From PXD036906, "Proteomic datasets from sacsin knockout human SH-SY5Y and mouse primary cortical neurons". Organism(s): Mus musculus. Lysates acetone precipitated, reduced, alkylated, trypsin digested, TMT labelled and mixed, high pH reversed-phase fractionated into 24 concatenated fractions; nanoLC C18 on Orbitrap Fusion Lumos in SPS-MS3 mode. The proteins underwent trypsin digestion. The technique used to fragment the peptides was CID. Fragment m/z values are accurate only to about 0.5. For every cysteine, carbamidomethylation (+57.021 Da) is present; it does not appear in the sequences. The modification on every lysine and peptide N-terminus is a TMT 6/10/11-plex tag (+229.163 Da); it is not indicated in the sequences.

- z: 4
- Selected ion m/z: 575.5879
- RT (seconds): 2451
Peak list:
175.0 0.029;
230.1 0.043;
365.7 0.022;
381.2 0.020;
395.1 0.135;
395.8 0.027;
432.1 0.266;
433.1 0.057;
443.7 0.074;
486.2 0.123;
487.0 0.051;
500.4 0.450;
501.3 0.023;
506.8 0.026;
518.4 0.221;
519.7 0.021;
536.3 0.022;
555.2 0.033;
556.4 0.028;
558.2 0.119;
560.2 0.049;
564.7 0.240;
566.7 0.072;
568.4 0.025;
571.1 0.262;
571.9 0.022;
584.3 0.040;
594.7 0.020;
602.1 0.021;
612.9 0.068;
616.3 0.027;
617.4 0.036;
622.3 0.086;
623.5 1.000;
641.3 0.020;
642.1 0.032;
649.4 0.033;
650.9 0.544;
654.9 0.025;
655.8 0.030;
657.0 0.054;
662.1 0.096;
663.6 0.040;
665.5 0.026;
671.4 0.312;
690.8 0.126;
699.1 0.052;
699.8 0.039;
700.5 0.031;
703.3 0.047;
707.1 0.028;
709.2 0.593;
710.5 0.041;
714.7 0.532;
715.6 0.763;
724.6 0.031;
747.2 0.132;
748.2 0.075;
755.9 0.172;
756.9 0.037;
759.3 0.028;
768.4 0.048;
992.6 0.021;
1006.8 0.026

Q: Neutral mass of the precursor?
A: (m/z − 1.00728) × 4 = 2298.322 Da.

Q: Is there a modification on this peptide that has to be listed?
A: No modification to report.

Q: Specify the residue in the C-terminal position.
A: Arginine, written R.

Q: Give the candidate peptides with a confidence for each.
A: SDKPIPAGTARPNTFLR
Confidence: 99%

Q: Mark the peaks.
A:
175.0	y1
395.1	b3^2
432.1	b2
433.1	b2 M+1
500.4	b5^2
518.4	y4-H2O or b11^3
536.3	y4
558.2	y10-H2O^2 or y10-NH3^2
571.1	precursor-H2O^4
612.9	b8^2
623.5	y15^3
650.9	y12^2
662.1	y16^3
663.6	b9^2
671.4	b15^3
709.2	b16^3
747.2	y14-H2O^2 or y6
755.9	y14^2